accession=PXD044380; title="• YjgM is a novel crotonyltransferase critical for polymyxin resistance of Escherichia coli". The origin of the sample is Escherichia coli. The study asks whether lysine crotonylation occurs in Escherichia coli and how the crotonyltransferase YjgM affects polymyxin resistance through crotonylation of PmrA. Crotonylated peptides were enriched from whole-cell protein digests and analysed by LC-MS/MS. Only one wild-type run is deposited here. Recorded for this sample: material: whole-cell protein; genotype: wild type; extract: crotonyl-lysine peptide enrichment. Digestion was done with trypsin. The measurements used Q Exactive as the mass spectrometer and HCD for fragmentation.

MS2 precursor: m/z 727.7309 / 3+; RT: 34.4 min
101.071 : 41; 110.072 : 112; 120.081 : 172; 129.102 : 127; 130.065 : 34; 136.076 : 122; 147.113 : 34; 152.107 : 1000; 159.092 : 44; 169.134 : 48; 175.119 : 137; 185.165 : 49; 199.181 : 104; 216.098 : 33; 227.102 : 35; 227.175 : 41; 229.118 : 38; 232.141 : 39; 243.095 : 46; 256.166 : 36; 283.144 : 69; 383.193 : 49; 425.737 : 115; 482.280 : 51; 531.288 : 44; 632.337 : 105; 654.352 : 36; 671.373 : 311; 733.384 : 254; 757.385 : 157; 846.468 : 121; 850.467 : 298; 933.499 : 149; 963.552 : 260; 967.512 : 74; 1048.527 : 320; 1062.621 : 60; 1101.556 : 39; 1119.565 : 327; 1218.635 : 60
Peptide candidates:
#1 KPELDAK[Crotonyl]LVADSITSQLER, probability 99%
Modifications: crotonylation on K7
Elemental formula: C95H161N25O33
Calculated mass: 2180.1689 Da
Share of listed intensity explained: 49%
Cleavages seen: 10 of 18
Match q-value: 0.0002
Protein match: Small ribosomal subunit protein uS3 (rpsC, P0A7V5)
Protein positions: 108-126
Taxon: Escherichia coli
Observed mass: 2180.171 Da
Peak annotations:
101.071 : 41 <imm Q>; 110.072 : 112 <n/a>; 120.081 : 172 <n/a>; 129.102 : 127 <n/a>; 130.065 : 34 <n/a>; 136.076 : 122 <n/a>; 147.113 : 34 <n/a>; 152.107 : 1000 <n/a>; 159.092 : 44 <n/a>; 169.134 : 48 <n/a>; 175.119 : 137 <y1>; 185.165 : 49 <n/a>; 199.181 : 104 <n/a>; 216.098 : 33 <internal SQ>; 227.102 : 35 <internal PE>; 227.175 : 41 <n/a>; 229.118 : 38 <internal LD>; 232.141 : 39 <n/a>; 243.095 : 46 <n/a>; 256.166 : 36 <n/a>; 283.144 : 69 <n/a>; 383.193 : 49 <internal DAK[Crotonyl]>; 425.737 : 115 <b7++>; 482.280 : 51 <b8++>; 531.288 : 44 <n/a>; 632.337 : 105 <y5>; 654.352 : 36 <b6>; 671.373 : 311 <n/a>; 733.384 : 254 <y6>; 757.385 : 157 <n/a>; 846.468 : 121 <y7>; 850.467 : 298 <b7>; 933.499 : 149 <y8>; 963.552 : 260 <b8>; 967.512 : 74 <n/a>; 1048.527 : 320 <y9>; 1062.621 : 60 <b9>; 1101.556 : 39 <y10-H2O>; 1119.565 : 327 <y10>; 1218.635 : 60 <y11>